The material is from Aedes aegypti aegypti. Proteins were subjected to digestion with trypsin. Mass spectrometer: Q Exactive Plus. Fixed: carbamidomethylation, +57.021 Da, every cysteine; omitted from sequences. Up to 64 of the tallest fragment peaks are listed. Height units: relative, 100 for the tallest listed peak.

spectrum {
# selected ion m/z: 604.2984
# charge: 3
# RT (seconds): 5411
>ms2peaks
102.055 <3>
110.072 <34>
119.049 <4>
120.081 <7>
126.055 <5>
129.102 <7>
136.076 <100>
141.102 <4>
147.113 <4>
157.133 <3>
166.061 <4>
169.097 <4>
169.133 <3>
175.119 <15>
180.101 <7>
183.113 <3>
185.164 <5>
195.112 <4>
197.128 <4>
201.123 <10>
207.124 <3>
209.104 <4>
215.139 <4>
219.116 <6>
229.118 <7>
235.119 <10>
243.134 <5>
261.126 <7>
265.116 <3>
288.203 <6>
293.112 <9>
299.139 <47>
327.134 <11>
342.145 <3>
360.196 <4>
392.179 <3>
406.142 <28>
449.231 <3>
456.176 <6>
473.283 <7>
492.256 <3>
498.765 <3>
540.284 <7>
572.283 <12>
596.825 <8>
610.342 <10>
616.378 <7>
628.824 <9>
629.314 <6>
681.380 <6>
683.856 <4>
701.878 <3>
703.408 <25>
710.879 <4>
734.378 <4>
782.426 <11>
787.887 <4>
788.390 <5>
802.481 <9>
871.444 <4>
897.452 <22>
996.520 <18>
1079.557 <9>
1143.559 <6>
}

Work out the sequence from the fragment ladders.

The 3+ precursor at m/z 604.2984 corresponds to a neutral mass of 1809.873 Da.

The y ions, taken from the C-terminus, build up from water plus a proton (19.018):
y1 175.119: +156.101 = R
y2 288.203: +113.084 = L/I
y4 473.283: +185.080 = possibly A + N, or G + Q
y5 610.342: +137.059 = H
y6 681.380: +71.038 = A
y7 782.426: +101.046 = T
y8 897.452: +115.026 = D
y9 996.520: +99.068 = V
y10 1143.559: +147.039 = M(+15.99)
From the last y ion to the intact peptide (MH+): 667.32 = a stretch that the mass alone does not identify

b ions, from the N-terminus, starting at a proton (1.007):
b2 327.134: +326.127 = possibly Y + Y
b3 456.176: +129.042 = E

b 456.176 plus y 1143.559 differs from the neutral mass plus two protons by 212.15 = possibly L/I + V

Partial sequence: <gap 326.127>E<gap 212.15>M(+15.99)VDTAH<gap 185.080>LR. L is written for L/I.

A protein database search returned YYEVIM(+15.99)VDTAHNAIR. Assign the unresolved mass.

- YY: calculated 326.127, observed 326.127
- VI: calculated 212.152, observed 212.15
- NA: calculated 185.080, observed 185.080
Whole peptide: calculated 1809.872 Da, measured 1809.873.

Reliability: confident
Explained peaks: 102.06 immonium E, 110.07 immonium H, 136.08 immonium Y, 175.12 y1, 201.12 EV-CO internal, 209.10 AH internal, 229.12 EV internal, 261.13 IM(+15.99) internal, 265.12 YE-CO internal, 288.20 y2, 293.11 YE internal, 299.14 a2, 327.13 b2, 360.20 VIM(+15.99) internal, 392.18 YEV internal, 449.23 y8++, 456.18 b3, 473.28 y4, 498.77 y9++, 540.28 y10-CH4SO++, 572.28 y10++, 596.83 y11-CH4SO++, 610.34 y5, 628.82 y11++, 681.38 y6, 782.43 y7, 897.45 y8, 996.52 y9, 1079.56 y10-CH4SO, 1143.56 y10